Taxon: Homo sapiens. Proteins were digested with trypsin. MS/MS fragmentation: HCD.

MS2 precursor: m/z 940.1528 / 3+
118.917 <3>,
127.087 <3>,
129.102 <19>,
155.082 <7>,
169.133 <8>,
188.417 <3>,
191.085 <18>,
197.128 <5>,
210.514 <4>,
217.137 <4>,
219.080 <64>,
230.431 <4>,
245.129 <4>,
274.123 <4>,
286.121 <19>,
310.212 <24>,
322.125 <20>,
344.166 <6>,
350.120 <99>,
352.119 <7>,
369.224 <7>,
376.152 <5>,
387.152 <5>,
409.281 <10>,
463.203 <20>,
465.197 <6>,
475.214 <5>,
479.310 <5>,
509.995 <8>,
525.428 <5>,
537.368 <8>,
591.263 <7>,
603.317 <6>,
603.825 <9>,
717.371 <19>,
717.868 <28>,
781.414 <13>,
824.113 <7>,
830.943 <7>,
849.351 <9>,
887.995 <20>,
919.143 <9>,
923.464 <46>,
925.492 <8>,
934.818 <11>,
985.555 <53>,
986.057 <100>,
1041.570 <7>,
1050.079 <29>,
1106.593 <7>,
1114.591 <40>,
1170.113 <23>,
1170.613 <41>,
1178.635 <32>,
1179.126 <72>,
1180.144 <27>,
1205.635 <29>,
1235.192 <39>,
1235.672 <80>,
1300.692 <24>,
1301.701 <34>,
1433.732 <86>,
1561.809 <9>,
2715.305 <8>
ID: M(+15.99)AMLQEEPVIVKPMPGKPNTQNPPR (prob. 99%)
PTMs: oxidation on M1
Molecular formula: C122H204N34O36S3
Monoisotopic mass: 2817.4340 Da
Error: +0.9 ppm
Intensity explained: 71%
Source protein: Transport and Golgi organization protein 1 homolog (MIA3, Q5JRA6)
Protein positions: 1633-1657
Protein's organism: Homo sapiens
Observed mass: 2817.437 Da
Order not fixed by the main ion series: M1-A2, P8-I10, P13-M14, P15-K17, P18-N22, P23-R25
Annotation: 986.057 [y18^2+i], 350.120 [b3], 1433.732 [y13], 219.080 [b2], 985.555 [y18^2], 923.464 [y8], 1170.613 [y21-NH3^2+i], 1114.591 [y20^2], 1235.192 [y22^2], 1178.635 [y21^2], 1050.079 [y19^2], 1205.635 [y11], 717.868 [y13^2+i], 310.212 [internal PVI], 1300.692 [y23^2], 1170.113 [y21-NH3^2], 463.203 [b4], 322.125 [a3], 717.371 [y13^2], 286.121 [b3-CH4SO], 191.085 [a2], 781.414 [y14^2], 409.281 [internal PVIV], 1561.809 [y14], 849.351 [b7], 169.133 [internal PV-CO], 1041.570 [y19-NH3^2], 830.943 [y15^2], 591.263 [b5], 155.082 [b2-CH4SO], 369.224 [y3], 603.317 [y11^2], 197.128 [internal PV], 387.152 [internal QEE], 217.137 [internal ML-CO], 245.129 [internal ML]